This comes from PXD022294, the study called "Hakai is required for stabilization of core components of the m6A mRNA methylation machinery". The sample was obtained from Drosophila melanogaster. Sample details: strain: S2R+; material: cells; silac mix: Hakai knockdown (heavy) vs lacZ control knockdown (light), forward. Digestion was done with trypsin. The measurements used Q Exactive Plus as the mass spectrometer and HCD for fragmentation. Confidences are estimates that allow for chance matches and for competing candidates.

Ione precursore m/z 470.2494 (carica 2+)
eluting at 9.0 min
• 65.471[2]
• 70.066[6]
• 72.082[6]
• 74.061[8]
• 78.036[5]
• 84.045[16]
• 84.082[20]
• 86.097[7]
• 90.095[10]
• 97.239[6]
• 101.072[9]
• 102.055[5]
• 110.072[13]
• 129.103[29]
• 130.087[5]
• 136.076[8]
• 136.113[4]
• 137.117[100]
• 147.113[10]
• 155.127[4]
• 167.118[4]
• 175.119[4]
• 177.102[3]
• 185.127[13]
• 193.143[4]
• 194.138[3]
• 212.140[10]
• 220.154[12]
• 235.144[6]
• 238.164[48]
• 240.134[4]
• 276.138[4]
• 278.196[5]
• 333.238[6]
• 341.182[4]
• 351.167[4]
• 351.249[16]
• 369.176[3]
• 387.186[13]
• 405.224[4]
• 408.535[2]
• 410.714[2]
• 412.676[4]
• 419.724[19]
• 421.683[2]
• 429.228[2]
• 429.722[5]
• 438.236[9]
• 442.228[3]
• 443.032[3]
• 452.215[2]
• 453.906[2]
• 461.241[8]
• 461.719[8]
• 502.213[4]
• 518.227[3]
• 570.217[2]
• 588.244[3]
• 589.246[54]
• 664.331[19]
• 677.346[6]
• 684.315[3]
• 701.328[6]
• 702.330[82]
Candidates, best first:
1. TK[+8.0142]ISDSDR[+10.0083] (high)
PTMs: a heavy SILAC label on K2 and a heavy SILAC label on R8; Calculated monoisotopic mass: 938.4788 Da; Precursor error: +5.8 ppm; Matched intensity: 43%; Cleavages seen: 6 of 7; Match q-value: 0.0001; Protein: Heat shock 70 kDa protein cognate 4 (Hsc70-4, P11147); Location: 560-567; Protein's organism: Drosophila melanogaster; Order not fixed by the main ion series: S6-D7
Peak identities: 702.330 y6 | 589.246 y5 | 238.164 b2 | 419.724 y7++ | 351.249 b3 | 185.127 y1 | 387.186 y3 | 220.154 b2-H2O | 461.241 prec-H2O++ | 74.061 a1 | 86.097 imm(L/I) | 333.238 b3-H2O | 502.213 y4 | 167.118 y1-H2O | 684.315 y6-H2O | 369.176 y3-H2O | 410.714 y7-H2O++